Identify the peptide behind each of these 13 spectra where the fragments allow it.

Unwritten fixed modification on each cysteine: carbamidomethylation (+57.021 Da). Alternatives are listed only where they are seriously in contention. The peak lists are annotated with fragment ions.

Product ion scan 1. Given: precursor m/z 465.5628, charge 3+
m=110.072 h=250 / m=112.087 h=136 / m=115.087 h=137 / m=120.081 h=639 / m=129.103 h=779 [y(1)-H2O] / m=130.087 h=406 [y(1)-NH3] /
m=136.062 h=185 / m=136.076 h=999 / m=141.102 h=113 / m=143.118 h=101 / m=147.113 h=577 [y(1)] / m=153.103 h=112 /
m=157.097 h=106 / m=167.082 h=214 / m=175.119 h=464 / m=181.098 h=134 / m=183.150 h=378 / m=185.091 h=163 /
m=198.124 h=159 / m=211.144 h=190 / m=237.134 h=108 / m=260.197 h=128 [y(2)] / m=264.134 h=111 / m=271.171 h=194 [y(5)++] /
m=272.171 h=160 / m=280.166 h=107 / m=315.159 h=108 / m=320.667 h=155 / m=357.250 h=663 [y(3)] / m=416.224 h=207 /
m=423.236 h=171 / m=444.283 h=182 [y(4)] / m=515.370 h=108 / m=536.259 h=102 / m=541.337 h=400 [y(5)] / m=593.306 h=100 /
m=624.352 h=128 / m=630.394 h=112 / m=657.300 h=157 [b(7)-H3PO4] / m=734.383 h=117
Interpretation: S[+79.9663]M[+15.9949]SKGPAVPSPLK
Assignment confidence: medium, 65%
Competing matches: SM[+15.9949]S[+79.9663]KGPAVPSPLK (very low, 35%)

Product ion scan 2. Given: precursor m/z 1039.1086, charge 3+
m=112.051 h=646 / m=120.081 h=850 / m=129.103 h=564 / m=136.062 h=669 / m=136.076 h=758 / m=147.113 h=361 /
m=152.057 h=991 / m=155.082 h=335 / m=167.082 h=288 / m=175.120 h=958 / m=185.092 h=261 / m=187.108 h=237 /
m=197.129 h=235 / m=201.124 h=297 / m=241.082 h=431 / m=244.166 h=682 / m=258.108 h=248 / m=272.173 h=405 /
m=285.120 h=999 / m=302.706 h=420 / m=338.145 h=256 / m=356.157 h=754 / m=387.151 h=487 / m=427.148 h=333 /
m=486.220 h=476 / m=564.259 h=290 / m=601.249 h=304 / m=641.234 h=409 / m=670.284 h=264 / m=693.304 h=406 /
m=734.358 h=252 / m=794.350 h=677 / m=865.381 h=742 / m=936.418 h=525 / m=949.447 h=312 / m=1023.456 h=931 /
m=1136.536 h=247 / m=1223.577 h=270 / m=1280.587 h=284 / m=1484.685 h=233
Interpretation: unknown

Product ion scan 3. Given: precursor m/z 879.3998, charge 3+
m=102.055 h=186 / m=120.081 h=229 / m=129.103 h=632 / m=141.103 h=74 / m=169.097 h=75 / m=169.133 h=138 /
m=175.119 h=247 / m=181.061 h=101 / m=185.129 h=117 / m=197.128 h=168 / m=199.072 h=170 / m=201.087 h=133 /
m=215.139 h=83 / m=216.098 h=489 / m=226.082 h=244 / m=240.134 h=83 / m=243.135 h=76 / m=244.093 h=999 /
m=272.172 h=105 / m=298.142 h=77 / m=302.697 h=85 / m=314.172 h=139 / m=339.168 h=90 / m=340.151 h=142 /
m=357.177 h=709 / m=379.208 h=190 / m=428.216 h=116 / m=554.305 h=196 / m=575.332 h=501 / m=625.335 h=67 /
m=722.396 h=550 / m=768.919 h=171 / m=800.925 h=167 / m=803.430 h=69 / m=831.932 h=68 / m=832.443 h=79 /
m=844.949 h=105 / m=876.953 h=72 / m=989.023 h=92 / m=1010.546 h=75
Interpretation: no confident match

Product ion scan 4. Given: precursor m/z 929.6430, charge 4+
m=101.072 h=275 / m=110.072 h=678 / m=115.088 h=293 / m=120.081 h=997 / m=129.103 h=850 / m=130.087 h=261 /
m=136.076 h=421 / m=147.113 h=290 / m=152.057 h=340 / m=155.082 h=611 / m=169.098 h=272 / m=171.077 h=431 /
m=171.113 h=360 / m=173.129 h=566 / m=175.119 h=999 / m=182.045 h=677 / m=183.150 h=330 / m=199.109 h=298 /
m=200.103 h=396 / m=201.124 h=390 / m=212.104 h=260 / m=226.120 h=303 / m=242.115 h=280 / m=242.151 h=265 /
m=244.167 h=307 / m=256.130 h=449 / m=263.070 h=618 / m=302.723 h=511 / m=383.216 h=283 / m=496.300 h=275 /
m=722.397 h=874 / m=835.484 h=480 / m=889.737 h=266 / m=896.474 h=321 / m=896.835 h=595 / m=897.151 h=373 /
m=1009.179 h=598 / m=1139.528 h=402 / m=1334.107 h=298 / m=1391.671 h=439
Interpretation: no peptide assigned

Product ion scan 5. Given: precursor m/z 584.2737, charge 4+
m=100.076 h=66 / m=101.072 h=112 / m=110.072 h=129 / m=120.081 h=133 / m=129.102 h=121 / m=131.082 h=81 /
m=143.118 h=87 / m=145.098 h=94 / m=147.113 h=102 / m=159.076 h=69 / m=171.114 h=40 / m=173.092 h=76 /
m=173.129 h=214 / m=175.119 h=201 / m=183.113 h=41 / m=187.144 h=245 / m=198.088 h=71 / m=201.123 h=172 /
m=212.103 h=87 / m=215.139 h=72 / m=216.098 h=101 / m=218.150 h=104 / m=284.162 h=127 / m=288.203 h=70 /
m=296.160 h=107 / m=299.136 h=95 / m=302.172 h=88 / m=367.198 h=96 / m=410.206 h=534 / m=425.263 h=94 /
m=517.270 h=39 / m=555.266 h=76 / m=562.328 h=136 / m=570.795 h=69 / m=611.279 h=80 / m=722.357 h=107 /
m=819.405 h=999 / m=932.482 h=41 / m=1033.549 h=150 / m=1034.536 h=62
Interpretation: unassigned

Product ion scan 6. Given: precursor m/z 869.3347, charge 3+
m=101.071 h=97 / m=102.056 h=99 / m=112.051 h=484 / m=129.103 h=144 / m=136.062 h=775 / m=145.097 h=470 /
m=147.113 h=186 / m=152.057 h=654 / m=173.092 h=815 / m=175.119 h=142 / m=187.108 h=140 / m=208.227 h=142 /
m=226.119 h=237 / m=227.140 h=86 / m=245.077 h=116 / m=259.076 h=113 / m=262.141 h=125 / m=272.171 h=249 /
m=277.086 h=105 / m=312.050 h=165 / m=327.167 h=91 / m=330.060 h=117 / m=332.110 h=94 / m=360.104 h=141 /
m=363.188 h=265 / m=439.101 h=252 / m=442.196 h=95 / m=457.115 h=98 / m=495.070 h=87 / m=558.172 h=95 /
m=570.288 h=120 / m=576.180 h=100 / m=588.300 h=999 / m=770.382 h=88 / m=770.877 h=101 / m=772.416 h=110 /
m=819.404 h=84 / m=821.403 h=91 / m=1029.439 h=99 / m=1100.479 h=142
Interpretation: no peptide assigned

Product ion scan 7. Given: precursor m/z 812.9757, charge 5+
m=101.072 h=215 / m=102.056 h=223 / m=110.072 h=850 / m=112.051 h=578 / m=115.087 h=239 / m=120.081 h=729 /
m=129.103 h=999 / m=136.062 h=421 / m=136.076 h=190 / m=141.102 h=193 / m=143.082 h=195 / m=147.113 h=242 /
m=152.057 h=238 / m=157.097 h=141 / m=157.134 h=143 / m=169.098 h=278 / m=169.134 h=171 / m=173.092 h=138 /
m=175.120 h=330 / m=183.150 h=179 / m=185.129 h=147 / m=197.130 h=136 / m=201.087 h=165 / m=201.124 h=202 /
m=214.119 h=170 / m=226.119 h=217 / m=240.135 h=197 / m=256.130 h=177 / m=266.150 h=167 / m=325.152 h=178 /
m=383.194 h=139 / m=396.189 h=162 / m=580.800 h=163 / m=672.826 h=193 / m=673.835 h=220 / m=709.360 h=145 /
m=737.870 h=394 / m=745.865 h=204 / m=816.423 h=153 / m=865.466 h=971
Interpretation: no reliable match

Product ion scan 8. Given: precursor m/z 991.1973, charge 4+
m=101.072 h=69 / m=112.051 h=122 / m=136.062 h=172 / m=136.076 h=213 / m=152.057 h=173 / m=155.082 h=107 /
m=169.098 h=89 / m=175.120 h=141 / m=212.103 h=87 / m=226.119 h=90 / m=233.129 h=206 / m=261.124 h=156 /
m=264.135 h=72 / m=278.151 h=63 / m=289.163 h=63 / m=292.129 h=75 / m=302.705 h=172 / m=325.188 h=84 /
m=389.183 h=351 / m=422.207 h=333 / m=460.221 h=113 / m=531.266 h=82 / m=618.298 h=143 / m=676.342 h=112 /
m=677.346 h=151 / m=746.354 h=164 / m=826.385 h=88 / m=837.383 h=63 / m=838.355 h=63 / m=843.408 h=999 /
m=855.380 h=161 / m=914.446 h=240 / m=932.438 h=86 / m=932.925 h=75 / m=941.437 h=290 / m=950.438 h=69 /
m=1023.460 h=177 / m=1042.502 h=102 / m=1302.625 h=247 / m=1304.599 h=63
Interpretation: no confident match

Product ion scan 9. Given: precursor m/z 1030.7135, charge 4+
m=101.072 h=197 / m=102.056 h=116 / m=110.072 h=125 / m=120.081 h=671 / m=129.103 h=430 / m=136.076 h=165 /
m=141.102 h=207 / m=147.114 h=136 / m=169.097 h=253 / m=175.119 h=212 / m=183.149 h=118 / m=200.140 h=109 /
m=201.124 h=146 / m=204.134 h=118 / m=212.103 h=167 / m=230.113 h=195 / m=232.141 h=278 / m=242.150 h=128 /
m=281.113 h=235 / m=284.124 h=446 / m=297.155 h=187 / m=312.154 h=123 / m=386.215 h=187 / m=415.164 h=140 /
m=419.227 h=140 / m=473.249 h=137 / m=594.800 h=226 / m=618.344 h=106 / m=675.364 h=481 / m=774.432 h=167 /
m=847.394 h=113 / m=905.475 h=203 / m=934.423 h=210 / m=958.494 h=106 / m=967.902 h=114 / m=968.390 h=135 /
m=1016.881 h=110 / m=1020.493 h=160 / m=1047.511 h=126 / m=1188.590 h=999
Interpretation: unknown

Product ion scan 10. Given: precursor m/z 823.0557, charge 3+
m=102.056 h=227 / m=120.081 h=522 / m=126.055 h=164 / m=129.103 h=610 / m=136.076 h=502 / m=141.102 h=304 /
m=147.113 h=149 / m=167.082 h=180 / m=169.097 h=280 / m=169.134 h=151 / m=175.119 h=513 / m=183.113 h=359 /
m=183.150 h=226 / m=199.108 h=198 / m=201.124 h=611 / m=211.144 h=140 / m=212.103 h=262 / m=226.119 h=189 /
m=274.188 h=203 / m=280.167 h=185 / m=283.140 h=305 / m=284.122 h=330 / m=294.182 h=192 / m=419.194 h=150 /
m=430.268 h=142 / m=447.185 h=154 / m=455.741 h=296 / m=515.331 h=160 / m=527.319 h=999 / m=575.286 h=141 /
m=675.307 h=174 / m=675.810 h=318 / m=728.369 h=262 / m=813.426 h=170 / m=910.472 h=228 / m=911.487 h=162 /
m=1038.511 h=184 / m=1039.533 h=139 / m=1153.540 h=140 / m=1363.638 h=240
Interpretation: no peptide assigned

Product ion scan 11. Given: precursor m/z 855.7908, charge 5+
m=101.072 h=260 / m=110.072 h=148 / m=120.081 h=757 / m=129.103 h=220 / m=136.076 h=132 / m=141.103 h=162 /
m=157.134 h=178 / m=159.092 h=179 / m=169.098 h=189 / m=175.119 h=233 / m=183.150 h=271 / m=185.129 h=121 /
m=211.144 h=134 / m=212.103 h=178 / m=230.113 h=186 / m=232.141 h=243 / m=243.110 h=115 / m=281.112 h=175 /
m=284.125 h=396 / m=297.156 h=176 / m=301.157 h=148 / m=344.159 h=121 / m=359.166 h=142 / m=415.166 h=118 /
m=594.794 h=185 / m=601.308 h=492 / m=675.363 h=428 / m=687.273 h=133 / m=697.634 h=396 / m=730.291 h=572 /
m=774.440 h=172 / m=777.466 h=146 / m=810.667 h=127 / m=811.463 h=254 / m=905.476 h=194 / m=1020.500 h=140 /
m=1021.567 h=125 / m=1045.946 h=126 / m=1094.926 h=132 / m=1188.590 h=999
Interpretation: no confident match

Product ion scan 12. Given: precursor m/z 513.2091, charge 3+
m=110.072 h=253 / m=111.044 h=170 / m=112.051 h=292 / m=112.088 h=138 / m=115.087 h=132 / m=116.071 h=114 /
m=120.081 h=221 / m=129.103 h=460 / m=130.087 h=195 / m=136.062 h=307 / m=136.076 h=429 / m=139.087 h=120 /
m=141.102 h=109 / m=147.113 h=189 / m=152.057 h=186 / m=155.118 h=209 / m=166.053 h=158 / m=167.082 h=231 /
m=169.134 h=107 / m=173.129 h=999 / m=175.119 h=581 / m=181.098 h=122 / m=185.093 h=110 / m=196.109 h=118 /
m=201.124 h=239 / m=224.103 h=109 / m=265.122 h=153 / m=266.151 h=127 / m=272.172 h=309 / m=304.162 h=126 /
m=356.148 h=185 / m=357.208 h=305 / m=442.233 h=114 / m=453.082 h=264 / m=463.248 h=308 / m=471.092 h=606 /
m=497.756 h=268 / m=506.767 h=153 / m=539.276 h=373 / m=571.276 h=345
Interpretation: no peptide assigned

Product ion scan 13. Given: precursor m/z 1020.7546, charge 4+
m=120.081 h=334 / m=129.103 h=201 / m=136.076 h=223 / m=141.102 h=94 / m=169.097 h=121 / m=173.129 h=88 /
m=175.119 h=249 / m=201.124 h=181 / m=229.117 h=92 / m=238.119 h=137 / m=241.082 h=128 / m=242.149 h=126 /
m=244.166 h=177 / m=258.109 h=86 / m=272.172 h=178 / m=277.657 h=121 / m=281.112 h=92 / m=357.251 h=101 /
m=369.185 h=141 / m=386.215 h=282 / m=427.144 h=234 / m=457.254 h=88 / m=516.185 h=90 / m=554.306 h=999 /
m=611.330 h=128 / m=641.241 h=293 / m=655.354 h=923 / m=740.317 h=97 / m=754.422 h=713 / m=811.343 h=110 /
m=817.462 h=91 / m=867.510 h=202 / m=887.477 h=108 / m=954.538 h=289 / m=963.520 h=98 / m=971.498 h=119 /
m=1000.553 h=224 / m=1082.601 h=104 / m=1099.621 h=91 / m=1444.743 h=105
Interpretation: no reliable match

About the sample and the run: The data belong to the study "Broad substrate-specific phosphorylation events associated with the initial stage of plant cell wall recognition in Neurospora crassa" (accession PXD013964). Source species: Neurospora crassa. The measurements were made on Q Exactive.